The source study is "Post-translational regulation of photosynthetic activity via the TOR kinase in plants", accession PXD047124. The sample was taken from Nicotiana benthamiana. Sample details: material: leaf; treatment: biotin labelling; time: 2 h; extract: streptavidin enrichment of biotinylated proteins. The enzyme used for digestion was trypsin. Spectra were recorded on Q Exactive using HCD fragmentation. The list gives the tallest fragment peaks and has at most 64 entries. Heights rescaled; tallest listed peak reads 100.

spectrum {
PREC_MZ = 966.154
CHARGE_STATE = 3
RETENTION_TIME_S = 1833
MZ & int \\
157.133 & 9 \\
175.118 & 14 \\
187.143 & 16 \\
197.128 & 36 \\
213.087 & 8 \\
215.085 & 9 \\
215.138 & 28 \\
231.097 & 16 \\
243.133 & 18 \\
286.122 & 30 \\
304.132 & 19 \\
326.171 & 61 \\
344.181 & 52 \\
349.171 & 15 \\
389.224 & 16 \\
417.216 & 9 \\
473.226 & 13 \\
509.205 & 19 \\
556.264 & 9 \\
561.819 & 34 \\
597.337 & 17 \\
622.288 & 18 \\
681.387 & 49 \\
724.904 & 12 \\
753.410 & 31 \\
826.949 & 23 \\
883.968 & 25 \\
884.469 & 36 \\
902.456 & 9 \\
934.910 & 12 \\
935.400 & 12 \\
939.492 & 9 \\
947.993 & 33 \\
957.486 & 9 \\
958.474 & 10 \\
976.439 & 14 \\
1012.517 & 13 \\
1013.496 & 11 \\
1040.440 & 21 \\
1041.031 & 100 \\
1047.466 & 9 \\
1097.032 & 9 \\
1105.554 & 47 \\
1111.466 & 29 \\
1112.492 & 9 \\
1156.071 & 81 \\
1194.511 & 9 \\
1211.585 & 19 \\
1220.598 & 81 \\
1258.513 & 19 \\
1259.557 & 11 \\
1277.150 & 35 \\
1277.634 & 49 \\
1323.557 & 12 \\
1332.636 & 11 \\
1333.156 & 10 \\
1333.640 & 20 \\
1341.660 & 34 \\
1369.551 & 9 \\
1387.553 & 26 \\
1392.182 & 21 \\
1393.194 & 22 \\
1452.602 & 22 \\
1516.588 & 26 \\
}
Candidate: ITEIETEGEQNFGSPAAPVQERPIQR (prob. 0.99)
Calculated monoisotopic mass: 2895.4363 Da
Intensity explained: 66%
Backbone bonds with an ion: 17 of 25
Protein match: Peroxisomal membrane protein PEX14 (LOC107766911, A0A1S3XMX0)
Residues: 413-438
Neutral mass: 2895.440 Da
Stretches of unproven order: P15-A16, P18-Q25
Fragment annotation: 175.118 = y1 | 187.143 = a2 | 197.128 = b2-H2O | 213.087 = int TE-H2O | 215.138 = b2 | 231.097 = int TE | 243.133 = int EI | 326.171 = b3-H2O | 344.181 = b3 | 473.226 = int TEIE | 561.819 = y9++ | 597.337 = y10++ | 681.387 = y12++ | 724.904 = y13++ | 753.410 = y14++ | 826.949 = y15++ | 883.968 = y16++ | 884.469 = y16++ isotope | 939.492 = y17-NH3++ | 947.993 = y17++ | 1012.517 = y18++ | 1041.031 = y19++ | 1097.032 = y20-NH3++ | 1105.554 = y20++ | 1112.492 = b10-H2O | 1156.071 = y21++ | 1211.585 = y22-H2O++ | 1220.598 = y22++ | 1277.150 = y23++ | 1332.636 = y24-H2O++ | 1333.156 = y24-NH3++ | 1341.660 = y24++ | 1392.182 = y25++
Probable second peptide in the scan: MTAIEEM[Oxidation]AGM[Oxidation]DVLC[Carbamidomethyl]SDK (2+, m/z 966.91): 304.132 = b3 | 349.171 = y3 | 417.216 = b4 | 509.205 = y4 | 622.288 = y5 | 1040.440 = y9 | 1258.513 = y11 | 1387.553 = y12 | 1516.588 = y13